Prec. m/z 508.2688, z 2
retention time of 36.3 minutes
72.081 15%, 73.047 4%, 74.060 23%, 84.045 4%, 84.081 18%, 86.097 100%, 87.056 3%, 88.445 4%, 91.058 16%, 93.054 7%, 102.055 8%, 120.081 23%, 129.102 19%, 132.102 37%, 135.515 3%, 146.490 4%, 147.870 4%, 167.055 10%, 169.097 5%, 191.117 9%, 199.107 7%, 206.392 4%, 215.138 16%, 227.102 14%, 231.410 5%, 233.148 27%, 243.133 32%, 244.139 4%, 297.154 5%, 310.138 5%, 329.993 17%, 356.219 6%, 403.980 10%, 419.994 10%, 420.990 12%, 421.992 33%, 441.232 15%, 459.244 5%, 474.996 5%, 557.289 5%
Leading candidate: LEISNPETL (very high)
Modifications: none | Chemical formula: C44H74N10O17 | Precursor error: -0.3 ppm | Species: Homo sapiens | Order taken from the database: L1-E2, S4-N5, P6-E7
Annotated peaks:
  74.060 Imm-T
  84.045 Imm-E-H2O
  86.097 Imm-L/I
  87.056 Imm-N
  102.055 Imm-E
  132.102 y1
  199.107 internal PE-CO
  215.138 a2
  227.102 internal PE
  233.148 y2
  243.133 b2
  356.219 b3
  441.232 y4-H2O
  459.244 y4
  557.289 b5

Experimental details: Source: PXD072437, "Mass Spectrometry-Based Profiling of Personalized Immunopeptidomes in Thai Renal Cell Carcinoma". In terms of species, the sample is from Homo sapiens. Recorded for this sample: material: kidney tumour tissue; clinical group: renal cell carcinoma; extract: HLA class I immunopeptides (W6/32 immunoprecipitation); fraction: 3. Digestion enzyme: none used. Mass spectrometer: Q Exactive HF.